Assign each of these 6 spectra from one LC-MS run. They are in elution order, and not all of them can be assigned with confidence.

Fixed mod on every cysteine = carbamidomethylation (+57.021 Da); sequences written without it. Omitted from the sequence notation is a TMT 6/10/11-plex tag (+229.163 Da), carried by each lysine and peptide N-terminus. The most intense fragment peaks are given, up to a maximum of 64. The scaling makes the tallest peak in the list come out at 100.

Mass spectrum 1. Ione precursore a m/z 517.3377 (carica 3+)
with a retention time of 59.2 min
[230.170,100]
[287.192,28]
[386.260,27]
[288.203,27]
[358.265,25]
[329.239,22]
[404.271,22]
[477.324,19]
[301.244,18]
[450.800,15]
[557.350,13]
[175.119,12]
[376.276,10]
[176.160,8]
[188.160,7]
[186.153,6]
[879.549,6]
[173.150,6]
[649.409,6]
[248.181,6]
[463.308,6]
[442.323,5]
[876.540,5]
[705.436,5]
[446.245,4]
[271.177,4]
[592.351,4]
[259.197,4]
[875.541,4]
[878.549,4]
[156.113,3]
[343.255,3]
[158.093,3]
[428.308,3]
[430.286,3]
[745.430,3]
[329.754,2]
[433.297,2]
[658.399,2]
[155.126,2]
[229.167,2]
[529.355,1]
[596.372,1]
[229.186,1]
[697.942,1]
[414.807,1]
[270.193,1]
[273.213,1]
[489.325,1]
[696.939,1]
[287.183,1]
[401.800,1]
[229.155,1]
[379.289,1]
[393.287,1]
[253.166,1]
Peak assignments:
mz,ion
376.276,y1
463.308,y2
649.409,y4
329.239,b1
393.287,b3++
450.800,b4++
358.265,y1-H2O
301.244,a1
230.170,cleaved tag
Assignment: VKVDSVSK as its M+1 isotope, probability 98%
Formula: C61[13C]12H128N13[15N]3O19; Observed mass: 1548.991 Da (M+1 peak)

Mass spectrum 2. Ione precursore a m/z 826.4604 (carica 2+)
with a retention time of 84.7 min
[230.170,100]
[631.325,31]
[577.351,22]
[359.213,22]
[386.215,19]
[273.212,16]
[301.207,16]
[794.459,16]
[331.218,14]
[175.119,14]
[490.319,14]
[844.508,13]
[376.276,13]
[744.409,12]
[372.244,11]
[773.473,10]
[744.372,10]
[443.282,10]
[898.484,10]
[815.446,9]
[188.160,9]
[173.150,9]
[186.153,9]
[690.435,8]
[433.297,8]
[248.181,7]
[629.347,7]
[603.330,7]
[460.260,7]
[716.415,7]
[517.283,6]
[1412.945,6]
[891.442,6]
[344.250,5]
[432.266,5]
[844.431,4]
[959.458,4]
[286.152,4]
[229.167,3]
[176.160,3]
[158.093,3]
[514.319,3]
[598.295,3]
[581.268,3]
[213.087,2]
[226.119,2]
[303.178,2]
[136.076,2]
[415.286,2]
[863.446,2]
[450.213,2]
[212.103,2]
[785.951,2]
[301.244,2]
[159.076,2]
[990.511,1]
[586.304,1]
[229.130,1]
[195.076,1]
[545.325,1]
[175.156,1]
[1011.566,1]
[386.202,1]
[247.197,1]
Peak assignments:
mz,ion
376.276,y1
433.297,y2
490.319,y3
577.351,y4
690.435,y5
359.213,b1
460.260,b2
517.283,b3
631.325,b4
744.409,b5
815.446,b6
415.286,y2-H2O
773.473,y6-CH4SO
844.508,y7-CH4SO
898.484,b7-CH4SO
1011.566,b8-CH4SO
331.218,a1
432.266,a2
603.330,a4
716.415,a5
794.459,prec-CH4SO++
386.202,internal TGNI
230.170,cleaved tag
Assignment: ETGNIAM(+15.99)ISGGK, probability 99%
Formula: C64[13C]8H124N16[15N]2O23S; Mass error: +2.8 ppm; Observed mass: 1650.906 Da

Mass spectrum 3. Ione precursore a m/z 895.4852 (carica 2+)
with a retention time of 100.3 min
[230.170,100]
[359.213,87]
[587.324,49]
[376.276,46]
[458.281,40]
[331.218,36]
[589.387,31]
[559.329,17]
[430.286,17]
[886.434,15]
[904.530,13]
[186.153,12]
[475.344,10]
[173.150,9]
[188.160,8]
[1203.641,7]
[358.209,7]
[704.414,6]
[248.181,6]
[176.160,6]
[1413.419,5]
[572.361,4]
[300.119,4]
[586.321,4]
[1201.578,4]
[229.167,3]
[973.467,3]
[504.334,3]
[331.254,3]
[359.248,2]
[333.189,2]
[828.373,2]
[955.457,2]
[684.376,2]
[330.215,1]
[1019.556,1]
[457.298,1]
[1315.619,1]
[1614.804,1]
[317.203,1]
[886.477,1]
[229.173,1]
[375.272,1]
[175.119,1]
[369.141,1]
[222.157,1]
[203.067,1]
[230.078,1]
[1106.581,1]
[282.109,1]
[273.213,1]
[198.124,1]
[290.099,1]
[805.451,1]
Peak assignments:
mz,ion
376.276,y1
475.344,y2
589.387,y3
704.414,y4
904.530,y6
1019.556,y7
1106.581,y8
1203.641,y9
359.213,b1
458.281,b2
587.324,b3
684.376,b4
886.434,b6
973.467,b7
1201.578,b9
1315.619,b10
359.248,y1-NH3
572.361,y3-NH3
955.457,b7-H2O
331.218,a1
430.286,a2
559.329,a3
886.477,prec-H2O++
203.067,internal SD
230.078,internal DN
282.109,internal PSD-H2O
290.099,internal SDS
300.119,internal PSD
230.170,cleaved tag
Assignment: EVEPSDSIDNVK, probability 99%
Formula: C71[13C]8H130N16[15N]2O28; Mass error: +2.6 ppm; Observed mass: 1788.956 Da

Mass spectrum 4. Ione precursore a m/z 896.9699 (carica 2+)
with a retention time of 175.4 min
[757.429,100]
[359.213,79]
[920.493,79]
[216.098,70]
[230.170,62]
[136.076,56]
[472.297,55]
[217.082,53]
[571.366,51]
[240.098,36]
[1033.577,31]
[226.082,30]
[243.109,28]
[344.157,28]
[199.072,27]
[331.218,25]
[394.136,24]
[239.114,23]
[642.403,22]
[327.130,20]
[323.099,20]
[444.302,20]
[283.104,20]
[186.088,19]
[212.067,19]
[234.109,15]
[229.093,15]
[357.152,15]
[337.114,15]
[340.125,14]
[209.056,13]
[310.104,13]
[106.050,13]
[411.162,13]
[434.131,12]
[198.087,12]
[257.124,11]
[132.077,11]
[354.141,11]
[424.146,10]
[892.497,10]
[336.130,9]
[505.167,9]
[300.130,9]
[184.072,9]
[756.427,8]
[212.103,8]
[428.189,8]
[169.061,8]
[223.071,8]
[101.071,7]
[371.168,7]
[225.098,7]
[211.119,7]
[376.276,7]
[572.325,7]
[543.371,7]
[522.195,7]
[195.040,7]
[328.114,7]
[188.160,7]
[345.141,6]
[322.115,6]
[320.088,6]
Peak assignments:
mz,ion
106.050,y1
234.109,y2
359.213,b1
472.297,b2
571.366,b3
642.403,b4
757.429,b5
920.493,b6
1033.577,b7
216.098,y2-H2O
217.082,y2-NH3
344.157,y3-H2O
345.141,y3-NH3
331.218,a1
444.302,a2
543.371,a3
892.497,a6
186.088,internal AN
229.093,internal NN
243.109,internal NQ
257.124,internal QQ
300.130,internal ANN
357.152,internal NNQ
371.168,internal NQQ
428.189,internal ANNQ
101.071,immonium Q
136.076,immonium Y
230.170,cleaved tag
Assignment: EIVADYLVANNQQS, probability 99%
Formula: C75[13C]4H126N19[15N]O27; Mass error: +2.6 ppm; Observed mass: 1791.925 Da

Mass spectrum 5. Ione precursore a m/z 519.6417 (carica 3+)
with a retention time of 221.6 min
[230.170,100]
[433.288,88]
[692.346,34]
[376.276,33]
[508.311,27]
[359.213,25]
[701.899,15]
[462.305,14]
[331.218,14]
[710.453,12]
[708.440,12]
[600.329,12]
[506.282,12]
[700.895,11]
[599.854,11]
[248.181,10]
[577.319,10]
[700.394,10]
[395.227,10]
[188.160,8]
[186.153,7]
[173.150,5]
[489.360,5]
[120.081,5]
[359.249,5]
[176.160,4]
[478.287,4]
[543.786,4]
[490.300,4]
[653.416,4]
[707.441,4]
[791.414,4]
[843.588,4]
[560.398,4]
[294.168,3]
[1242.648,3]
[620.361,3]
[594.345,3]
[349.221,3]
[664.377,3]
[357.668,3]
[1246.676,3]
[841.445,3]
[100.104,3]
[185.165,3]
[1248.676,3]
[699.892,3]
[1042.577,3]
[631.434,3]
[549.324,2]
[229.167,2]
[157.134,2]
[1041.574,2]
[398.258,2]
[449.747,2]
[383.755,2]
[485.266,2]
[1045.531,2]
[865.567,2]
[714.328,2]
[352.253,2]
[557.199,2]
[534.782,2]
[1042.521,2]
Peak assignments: no assignments
Assignment: unknown
Observed mass: 1555.903 Da

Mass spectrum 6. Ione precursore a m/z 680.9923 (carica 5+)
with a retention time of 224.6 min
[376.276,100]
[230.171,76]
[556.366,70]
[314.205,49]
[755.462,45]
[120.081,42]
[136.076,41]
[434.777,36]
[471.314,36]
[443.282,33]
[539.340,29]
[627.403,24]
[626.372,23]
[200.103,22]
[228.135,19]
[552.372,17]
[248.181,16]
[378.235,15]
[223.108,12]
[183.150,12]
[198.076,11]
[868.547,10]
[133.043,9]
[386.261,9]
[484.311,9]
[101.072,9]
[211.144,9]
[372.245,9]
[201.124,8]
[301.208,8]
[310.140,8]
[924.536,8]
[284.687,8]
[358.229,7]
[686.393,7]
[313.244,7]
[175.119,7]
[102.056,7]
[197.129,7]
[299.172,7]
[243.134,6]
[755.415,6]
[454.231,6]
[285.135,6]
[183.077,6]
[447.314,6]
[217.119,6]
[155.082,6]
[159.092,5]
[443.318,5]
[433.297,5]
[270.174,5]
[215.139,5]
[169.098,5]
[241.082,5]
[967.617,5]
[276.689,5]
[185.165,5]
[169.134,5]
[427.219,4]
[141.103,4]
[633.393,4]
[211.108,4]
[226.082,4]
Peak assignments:
mz,ion
376.276,y1
539.340,y2
270.174,y2++
626.372,y3
755.415,y4
301.208,b1
372.245,b2
443.282,b3
556.366,b4
627.403,b5
755.462,b6
868.547,b7
967.617,b8
183.150,internal PL-CO
200.103,internal AQ
201.124,internal LS
211.144,internal PL
215.139,internal EL-CO
228.135,internal VQ
243.134,internal EL
299.172,internal VQA
427.219,internal PLSE
552.372,internal PPK
101.072,immonium Q
102.056,immonium E
133.043,immonium C(cam)
136.076,immonium Y
230.171,cleaved tag
Assignment: AAALAQLVVQACPPKPLSELEESYK as its M+1 isotope, probability 99%
Formula: C145[13C]12H258N33[15N]3O44S; Observed mass: 3399.925 Da (M+1 peak)

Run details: Taxonomy: Emiliania huxleyi. Protein digestion was performed with trypsin. Fragmentation by HCD; spectra measured on Q Exactive HF.